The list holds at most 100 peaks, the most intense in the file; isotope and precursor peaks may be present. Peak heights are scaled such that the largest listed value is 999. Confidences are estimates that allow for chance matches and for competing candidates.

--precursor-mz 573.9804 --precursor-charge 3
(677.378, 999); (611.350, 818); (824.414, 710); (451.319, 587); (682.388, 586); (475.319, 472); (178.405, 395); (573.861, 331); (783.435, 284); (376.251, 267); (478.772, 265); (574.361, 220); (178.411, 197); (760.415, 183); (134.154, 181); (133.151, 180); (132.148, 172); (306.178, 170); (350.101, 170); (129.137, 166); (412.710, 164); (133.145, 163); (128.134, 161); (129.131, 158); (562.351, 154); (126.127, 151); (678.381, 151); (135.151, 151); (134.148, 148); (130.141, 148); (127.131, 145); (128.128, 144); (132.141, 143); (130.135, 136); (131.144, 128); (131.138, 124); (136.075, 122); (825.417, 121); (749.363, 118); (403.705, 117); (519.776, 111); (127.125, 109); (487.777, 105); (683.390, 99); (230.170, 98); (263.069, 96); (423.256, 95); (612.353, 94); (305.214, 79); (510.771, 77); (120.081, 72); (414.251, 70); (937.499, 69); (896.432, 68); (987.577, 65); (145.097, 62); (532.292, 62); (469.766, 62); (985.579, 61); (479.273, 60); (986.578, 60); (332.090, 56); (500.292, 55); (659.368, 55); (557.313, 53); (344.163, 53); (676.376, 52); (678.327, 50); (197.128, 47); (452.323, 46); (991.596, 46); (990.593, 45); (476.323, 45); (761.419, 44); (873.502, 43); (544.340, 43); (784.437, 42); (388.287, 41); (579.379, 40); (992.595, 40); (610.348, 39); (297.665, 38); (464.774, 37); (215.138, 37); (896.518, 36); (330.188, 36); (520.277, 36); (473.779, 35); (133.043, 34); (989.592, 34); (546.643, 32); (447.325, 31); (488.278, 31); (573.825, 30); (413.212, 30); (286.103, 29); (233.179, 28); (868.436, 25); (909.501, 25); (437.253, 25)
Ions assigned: 451.319 is y1 +K(tmtpro); 611.350 is y2 +C(cam); 306.178 is y2^2+; 682.388 is y3 +A; 783.435 is y4 +T; 896.518 is y5 +L; 376.251 is b1 +(tmtpro)-A; 475.319 is b2 +V; 562.351 is b3 +S; 677.378 is b4 +D; 824.414 is b5 +M(ox); 937.499 is b6 +L; 297.665 is y2-NH3^2+; 544.340 is b3-H2O; 659.368 is b4-H2O; 760.415 is b5-CH4SO; 873.502 is b6-CH4SO; 447.325 is a2; 909.501 is a6; 197.128 is internal LT-H2O; 215.138 is internal LT; 263.069 is internal DM(ox); 332.090 is internal SDM(ox)-H2O; 350.101 is internal SDM(ox); 133.043 is immonium C(cam); 305.214 is cleaved tag; 126.127 is reporter; 127.125 is reporter; 127.131 is reporter; 128.128 is reporter; 128.134 is reporter; 129.131 is reporter; 129.137 is reporter; 130.135 is reporter; 130.141 is reporter; 131.138 is reporter; 131.144 is reporter; 132.141 is reporter; 132.148 is reporter; 133.145 is reporter; 133.151 is reporter; 134.148 is reporter; 134.154 is reporter; 135.151 is reporter; 452.323 is y1 M+1; 476.323 is b2 M+1; 612.353 is y2 M+1; 678.381 is b4 M+1; 683.390 is y3 M+1; 761.419 is b5-CH4SO M+1; 784.437 is y4 M+1; 825.417 is b5 M+1
Rank 1: (tmtpro)-AVSDM(ox)LTAC(cam)K(tmtpro) - 99%
Intensity explained: 70%
Cleavages seen: 9 of 9
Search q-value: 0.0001
Source protein: Talin-2 (TLN2, Q9Y4G6)
Position in protein: 2212-2221
Protein's organism: Homo sapiens
Precursor neutral mass: 1718.919 Da
Order taken from the database: none

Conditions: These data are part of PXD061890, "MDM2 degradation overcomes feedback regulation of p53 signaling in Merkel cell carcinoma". Derived from Homo sapiens. Digestion of the proteins employed trypsin. Which instrument and fragmentation? Orbitrap Fusion Lumos and HCD.